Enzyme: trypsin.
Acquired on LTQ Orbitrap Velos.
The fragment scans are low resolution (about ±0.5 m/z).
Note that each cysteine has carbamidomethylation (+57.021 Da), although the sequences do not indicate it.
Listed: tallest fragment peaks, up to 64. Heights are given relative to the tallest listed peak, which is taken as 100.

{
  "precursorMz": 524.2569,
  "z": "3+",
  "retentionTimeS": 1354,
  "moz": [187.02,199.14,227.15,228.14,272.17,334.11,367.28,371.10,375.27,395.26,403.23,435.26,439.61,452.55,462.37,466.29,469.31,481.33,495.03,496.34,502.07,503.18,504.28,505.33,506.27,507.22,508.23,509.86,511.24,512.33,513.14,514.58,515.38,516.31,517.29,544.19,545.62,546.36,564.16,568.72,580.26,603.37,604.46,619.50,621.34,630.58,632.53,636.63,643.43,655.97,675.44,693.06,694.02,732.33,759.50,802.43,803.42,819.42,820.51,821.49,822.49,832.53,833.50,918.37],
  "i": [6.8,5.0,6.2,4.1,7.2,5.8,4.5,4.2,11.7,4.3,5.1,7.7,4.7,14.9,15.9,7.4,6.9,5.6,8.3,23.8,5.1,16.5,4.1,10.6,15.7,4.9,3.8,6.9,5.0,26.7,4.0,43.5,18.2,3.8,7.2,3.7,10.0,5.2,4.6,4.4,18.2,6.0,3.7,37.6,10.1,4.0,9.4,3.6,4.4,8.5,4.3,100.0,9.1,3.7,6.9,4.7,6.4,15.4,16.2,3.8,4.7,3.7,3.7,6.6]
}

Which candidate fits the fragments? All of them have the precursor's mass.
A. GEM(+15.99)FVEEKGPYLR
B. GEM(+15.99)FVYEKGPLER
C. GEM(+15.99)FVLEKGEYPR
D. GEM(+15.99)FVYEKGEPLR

Option C. Matched b and y ions: 10 for A, 9 for B, 17 for C and 9 for D.

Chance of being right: 99%
Fragment ions: 187.02 = b2 | 272.17 = y2 | 334.11 = b3 | 375.27 = y6 2+ | 435.26 = y3 | 462.37 = y11 3+ | 481.33 = b4 | 496.34 = y8 2+ | 505.33 = y12 3+ | 545.62 = y9 2+ | 580.26 = b5 | 619.50 = y10 2+ | 621.34 = y5 | 693.06 = y11 2+ | 822.49 = b7